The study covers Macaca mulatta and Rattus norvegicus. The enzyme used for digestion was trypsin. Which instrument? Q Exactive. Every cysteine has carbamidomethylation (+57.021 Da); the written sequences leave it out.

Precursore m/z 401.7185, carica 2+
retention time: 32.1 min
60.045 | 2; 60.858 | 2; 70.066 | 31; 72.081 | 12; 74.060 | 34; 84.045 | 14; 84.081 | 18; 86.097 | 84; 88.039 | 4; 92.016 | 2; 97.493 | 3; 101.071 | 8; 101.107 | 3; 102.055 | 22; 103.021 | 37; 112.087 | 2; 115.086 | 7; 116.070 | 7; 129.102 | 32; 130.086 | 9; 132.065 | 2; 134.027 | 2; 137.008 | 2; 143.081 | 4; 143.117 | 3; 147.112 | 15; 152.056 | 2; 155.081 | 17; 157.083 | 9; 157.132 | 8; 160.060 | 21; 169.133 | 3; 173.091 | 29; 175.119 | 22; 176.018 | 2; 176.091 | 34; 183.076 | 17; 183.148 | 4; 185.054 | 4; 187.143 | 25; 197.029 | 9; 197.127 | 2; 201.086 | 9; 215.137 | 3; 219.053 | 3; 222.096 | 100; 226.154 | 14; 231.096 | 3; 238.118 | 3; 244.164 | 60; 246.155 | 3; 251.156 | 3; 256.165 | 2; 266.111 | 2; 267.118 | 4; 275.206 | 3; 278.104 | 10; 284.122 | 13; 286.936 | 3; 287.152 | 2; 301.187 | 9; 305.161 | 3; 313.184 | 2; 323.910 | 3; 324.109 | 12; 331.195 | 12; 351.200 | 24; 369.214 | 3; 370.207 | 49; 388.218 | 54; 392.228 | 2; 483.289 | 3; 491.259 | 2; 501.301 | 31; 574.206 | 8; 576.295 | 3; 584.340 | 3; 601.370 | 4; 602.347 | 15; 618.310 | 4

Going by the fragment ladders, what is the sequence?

In neutral form, the 2+ precursor at m/z 401.7185 has a mass of 801.422 Da.

y ions, from the C-terminus, starting at water plus a proton (19.018):
y1 147.112: +128.094 = K
y2 244.164: +97.052 = P
y3 331.195: +87.031 = S
y4 388.218: +57.023 = G
y5 501.301: +113.083 = L/I
y6 602.347: +101.046 = T
Remaining mass between the last y ion and MH+: 200.08 = a gap (could be A + E, in either order)

Result: <200.08>TLGSPK, incomplete where a mass is shown. L stands for leucine or isoleucine, which have the same mass.

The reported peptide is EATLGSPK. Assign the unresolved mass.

EA weighs 200.080, for the gap of 200.08.
Peptide mass: 801.423 Da (calculated).

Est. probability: 99%
Labelled peaks:
60.045 imm. S
70.066 imm. P
74.060 imm. T
84.045 imm. E-H2O
84.081 imm. K-NH3
86.097 imm. L/I
101.107 imm. K
102.055 a1
129.102 y1-H2O
130.086 y1-NH3
147.112 y1
173.091 a2
183.076 b2-H2O
187.143 TL-CO internal
197.127 TL-H2O internal
201.086 b2
215.137 TL internal
226.154 y2-H2O
244.164 y2
251.156 y5(2+)
284.122 b3-H2O
313.184 y3-H2O
331.195 y3
370.207 y4-H2O
388.218 y4
483.289 y5-H2O
501.301 y5
584.340 y6-H2O
602.347 y6